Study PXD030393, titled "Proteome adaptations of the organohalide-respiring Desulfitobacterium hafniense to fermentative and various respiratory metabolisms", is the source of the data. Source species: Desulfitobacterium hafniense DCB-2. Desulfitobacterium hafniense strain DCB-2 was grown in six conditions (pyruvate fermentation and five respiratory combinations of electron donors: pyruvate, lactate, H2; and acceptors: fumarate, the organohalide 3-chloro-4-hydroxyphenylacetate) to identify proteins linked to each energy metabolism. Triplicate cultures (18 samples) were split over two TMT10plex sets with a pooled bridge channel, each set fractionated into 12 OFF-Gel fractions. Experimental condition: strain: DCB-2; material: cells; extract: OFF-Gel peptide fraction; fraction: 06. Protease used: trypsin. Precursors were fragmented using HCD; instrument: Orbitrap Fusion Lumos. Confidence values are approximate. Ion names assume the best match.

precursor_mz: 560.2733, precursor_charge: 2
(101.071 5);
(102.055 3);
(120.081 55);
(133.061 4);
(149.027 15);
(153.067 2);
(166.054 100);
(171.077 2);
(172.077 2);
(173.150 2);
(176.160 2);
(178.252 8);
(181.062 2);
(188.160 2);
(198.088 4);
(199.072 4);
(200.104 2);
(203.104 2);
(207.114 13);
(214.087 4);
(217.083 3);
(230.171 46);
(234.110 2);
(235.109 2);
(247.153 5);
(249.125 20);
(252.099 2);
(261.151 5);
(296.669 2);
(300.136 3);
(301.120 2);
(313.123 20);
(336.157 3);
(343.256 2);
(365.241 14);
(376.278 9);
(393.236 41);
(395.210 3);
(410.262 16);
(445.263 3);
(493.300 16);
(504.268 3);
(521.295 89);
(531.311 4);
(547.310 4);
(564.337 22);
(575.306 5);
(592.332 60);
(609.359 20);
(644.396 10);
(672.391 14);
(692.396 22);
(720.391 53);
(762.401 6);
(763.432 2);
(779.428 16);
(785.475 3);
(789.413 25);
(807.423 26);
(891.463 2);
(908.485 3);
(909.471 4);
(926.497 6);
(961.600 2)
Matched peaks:
166.05	y1 +M[+15.9949]
313.12	y2 +F
393.24	b1 +[+229.1629]-Y
521.30	b2 +Q
592.33	b3 +A
720.39	b4 +Q
807.42	b5 +S
102.06	y1-64
249.13	y2-64
336.16	y3-64
504.27	b2-17
575.31	b3-17
789.41	b5-18
365.24	a1
493.30	a2
564.34	a3
692.40	a4
779.43	a5
200.10	int QA
207.11	int SF-28
235.11	int SF
101.07	imm(Q)
120.08	imm(F)
230.17	intact tag
Suggested sequence: [+229.1629]-YQAQSFM[+15.9949] (prob. 99%)
Modified residues: a TMT 6/10/11-plex tag on the N-terminus and oxidation on M7
Molecular formula: C47[13C]4H75N10[15N]O15S
Error: +4.6 ppm
Matched intensity: 77%
Cleavages seen: 6 of 6
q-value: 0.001
Source protein: Transcriptional regulator, MarR family (Dhaf_0324, B8G0X2)
Protein's organism: Desulfitobacterium hafniense
Neutral mass: 1118.532 Da
Stretches of unproven order: none